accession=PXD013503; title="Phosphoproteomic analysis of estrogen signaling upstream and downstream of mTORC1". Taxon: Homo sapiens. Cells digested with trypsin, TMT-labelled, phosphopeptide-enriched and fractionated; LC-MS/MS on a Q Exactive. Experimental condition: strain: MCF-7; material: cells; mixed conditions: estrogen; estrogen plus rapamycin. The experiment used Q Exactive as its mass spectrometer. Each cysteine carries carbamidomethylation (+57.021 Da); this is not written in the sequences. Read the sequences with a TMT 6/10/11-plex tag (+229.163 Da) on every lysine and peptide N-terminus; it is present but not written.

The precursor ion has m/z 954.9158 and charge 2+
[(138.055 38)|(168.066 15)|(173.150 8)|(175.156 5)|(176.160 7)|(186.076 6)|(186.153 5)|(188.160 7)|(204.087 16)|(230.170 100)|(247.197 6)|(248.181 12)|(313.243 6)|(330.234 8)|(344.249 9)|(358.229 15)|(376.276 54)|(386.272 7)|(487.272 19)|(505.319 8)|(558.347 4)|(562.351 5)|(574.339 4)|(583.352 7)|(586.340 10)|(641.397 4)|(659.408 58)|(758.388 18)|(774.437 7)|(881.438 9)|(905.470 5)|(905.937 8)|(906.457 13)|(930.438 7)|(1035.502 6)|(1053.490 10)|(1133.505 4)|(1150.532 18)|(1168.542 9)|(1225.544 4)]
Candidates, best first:
1. QEVGDGDCFS[+79.9663]EK (0.90)
Modified residues: phosphorylation on S10; Calculated monoisotopic mass: 1907.8378 Da; Mass error: -10.9 ppm; Share of listed intensity explained: 50%; Bonds covered: 7 of 11; Protein match: Zinc finger homeobox protein 3 (ZFHX3, Q15911); Observed mass: 1907.817 Da; Stretches of unproven order: G4-D5, G6-D7, C8-S10
Interpreted peaks: 230.17 = cleaved tag, 330.23 = a(1), 358.23 = b(1), 376.28 = y(1), 487.27 = b(2), 505.32 = y(2), 558.35 = a(3), 574.34 = y(3)-H3PO4, 586.34 = b(3), 758.39 = b(5), 881.44 = y(5)-H3PO4, 905.94 = precursor-H3PO4(2+), 930.44 = b(7), 1053.49 = y(7)-H3PO4, 1225.54 = y(9)-H3PO4